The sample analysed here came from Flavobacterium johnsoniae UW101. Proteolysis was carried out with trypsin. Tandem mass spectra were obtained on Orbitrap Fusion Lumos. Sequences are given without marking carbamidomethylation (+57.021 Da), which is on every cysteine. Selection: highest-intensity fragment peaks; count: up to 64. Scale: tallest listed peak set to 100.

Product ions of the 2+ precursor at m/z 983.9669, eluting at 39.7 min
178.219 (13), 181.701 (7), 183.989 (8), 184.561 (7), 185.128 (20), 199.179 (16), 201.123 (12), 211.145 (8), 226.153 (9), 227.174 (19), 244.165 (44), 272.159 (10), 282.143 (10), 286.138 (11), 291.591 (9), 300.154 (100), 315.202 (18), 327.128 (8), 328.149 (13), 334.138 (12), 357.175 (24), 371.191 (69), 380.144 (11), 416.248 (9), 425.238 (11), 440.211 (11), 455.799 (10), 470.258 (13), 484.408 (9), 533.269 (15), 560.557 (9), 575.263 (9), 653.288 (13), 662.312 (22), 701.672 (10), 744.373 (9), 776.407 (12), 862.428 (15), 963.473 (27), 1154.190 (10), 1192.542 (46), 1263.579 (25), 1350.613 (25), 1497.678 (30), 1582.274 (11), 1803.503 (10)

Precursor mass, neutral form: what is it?
The calculation (m/z − 1.00728) × 2 returns 1965.919 Da.

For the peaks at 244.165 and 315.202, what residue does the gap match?
Observed 71.037, residue mass 71.037, matched to alanine (A).

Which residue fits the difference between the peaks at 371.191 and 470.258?
gap=99.067; residue=valine (V); residue mass=99.068

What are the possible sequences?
{"ADIAVFSAGGDTSLEW[Dioxidation]APK": "fairly high, 90%"}

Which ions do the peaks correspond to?
int. IA: 185.128
int. SL: 201.123
y2-H2O: 226.153
y2: 244.165
a3: 272.159
b3-H2O: 282.143
b3: 300.154
y3: 315.202
b4: 371.191
b5: 470.258
y4: 533.269
y5: 662.312
y7: 862.428
y8: 963.473
b13: 1192.542
y12: 1263.579
y13: 1350.613
y14: 1497.678

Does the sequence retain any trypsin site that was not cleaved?
It has none.

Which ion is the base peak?
You are looking at b3 at m/z 300.154, which corresponds to the first 3 residues (ADI), charge 1+.

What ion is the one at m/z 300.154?
It is b3 at m/z 300.154: the first 3 residues (ADI), charge 1+.

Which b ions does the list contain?
b3, b4, b5 and b13.